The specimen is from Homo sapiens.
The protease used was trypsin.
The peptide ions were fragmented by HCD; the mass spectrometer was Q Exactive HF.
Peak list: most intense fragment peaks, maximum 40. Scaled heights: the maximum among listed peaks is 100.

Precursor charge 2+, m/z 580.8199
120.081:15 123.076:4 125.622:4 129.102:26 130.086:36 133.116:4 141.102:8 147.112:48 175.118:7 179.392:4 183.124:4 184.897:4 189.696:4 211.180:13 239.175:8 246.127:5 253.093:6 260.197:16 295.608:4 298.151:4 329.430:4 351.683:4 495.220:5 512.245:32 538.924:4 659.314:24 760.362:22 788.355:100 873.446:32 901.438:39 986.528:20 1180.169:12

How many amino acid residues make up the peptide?
Its length is 9 residues.

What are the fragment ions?
147.112 [y1] | 260.197 [y2] | 183.124 [b1] | 298.151 [b2] | 512.245 [b4] | 659.314 [b5] | 788.355 [b6] | 901.438 [b7] | 129.102 [y1-18] | 130.086 [y1-17] | 495.220 [b4-17] | 760.362 [a6] | 873.446 [a7] | 120.081 [F immonium]

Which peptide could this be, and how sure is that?
1) [Delta:H(2)C(2)]-RDVDFELIK, fairly confident, 85%

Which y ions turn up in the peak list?
y1 and y2.